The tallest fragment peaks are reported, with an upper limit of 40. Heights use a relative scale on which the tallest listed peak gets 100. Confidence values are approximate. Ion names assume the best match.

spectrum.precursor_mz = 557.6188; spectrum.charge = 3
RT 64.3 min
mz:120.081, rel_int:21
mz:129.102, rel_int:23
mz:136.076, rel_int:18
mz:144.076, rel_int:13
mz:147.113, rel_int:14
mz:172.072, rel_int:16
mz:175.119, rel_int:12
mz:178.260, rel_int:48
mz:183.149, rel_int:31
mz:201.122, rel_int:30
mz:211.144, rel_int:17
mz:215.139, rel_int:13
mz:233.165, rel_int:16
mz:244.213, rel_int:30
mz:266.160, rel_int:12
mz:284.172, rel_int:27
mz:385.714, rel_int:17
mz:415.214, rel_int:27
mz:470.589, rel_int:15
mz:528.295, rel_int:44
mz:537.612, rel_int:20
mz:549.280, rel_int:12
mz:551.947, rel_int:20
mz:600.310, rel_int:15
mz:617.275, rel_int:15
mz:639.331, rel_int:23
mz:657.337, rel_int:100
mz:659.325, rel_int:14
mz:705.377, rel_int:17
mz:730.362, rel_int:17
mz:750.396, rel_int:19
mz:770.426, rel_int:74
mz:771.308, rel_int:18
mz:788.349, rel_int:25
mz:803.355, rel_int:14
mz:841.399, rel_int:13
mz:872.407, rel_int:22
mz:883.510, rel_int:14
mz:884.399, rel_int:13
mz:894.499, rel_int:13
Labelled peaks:
y1 +K 147.113
y2 +H 284.172
y3 +M 415.214
y4 +I 528.295
y5 +E 657.337
y6 +L 770.426
y6^2+ 385.714
y7 +L 883.510
y12^2+ 750.396
b1 +[Carbamyl]-Q 172.072
b6 788.349
y1-18 129.102
y2-18 266.160
y5-18 639.331
b6-17 771.308
b7-17 884.399
a1 144.076
precursor-17^3+ 551.947
Putative peptide: [Carbamyl]-QKTEEELLEIMHK
Confidence: probable
Theoretical neutral mass: 1669.8345 Da | Precursor mass error: +0.0 ppm | Intensity explained: 54% | Bond coverage: 8 of 12 | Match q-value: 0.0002 | Source protein: Carboxylesterase 1F (Ces1f, Q91WU0) | Protein's organism: Mus musculus | Order taken from the database: K2-E6

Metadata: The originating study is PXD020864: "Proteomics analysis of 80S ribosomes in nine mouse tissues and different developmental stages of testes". Organism: Mus musculus. Recorded for this sample: material: kidney; time: adult; extract: 80S ribosome (monosome) proteins. Proteolytic enzyme: trypsin. Spectra were recorded on Orbitrap Fusion Lumos using HCD fragmentation.